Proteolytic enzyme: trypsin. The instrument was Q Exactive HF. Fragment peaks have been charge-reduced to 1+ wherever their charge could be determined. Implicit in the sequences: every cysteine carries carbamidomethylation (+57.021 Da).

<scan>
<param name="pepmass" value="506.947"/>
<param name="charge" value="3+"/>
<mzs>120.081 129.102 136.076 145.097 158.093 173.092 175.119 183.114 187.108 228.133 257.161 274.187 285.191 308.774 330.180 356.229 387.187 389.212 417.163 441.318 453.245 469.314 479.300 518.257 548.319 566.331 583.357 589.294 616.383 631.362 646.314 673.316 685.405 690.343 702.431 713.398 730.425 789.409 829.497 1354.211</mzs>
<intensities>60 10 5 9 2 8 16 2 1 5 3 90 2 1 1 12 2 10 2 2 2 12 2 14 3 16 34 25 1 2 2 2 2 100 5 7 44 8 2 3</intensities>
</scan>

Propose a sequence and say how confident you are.
KGVAINFVTAEDVR (confident)

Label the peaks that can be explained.
y1 +R 175.119
y2 +V 274.187
y3 +D 389.212
y4 +E 518.257
y5 +A 589.294
y6 +T 690.343
y7 +V 789.409
b3 +KGV 285.191
b4 +A 356.229
b5 +I 469.314
b6 +N 583.357
b7 +F 730.425
b8 +V 829.497
y1-NH3 158.093
y2-NH3 257.161
y6-NH3 673.316
b6-NH3 566.331
b7-NH3 713.398
a5 441.318
a7 702.431
TA-CO internal 145.097
TA internal 173.092
IN internal 228.133
TAED internal 417.163
imm. F 120.081